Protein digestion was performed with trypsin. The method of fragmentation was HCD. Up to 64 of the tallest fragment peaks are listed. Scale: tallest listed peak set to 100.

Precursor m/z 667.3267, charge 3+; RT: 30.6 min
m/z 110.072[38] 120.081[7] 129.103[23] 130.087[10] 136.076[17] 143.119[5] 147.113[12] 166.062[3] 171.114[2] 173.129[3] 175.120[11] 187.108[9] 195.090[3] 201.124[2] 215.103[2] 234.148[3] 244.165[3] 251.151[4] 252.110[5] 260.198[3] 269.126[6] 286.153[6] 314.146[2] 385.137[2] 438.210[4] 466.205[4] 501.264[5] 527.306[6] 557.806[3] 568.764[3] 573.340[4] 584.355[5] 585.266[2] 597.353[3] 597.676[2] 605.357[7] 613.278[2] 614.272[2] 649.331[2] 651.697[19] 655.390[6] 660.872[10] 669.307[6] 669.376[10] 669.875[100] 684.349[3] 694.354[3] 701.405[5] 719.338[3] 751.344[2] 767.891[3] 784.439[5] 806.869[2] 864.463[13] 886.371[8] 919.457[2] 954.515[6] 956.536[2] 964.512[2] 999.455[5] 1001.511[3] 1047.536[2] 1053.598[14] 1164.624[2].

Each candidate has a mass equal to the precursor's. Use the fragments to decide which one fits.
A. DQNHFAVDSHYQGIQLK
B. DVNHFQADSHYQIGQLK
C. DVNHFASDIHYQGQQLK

C fits best. Matched ions (b and y): 3 for A, 8 for B and 17 for C.

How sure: 99%
Ion assignments:
| m/z | ion |
|---|---|
| 110.07 | imm(H) |
| 129.10 | y_1-18 |
| 136.08 | imm(Y) |
| 864.46 | y_7 |
| 147.11 | y_1 |
| 130.09 | y_1-17 |
| 187.11 | a_2 |
| 886.37 | b_8 |
| 120.08 | imm(F) |
| 501.26 | y_8(2+) |
| 999.46 | b_9 |
| 701.41 | y_6 |
| 466.21 | b_4 |
| 573.34 | y_5 |
| 438.21 | a_4 |
| 1001.51 | y_8 |
| 557.81 | y_9(2+) |
| 260.20 | y_2 |
| 694.35 | y_12(2+) |
| 767.89 | y_13(2+) |
| 568.76 | b_10(2+) |
| 613.28 | b_5 |
| 806.87 | b_14(2+) |
| 314.15 | int. QGQ |
| 215.10 | b_2 |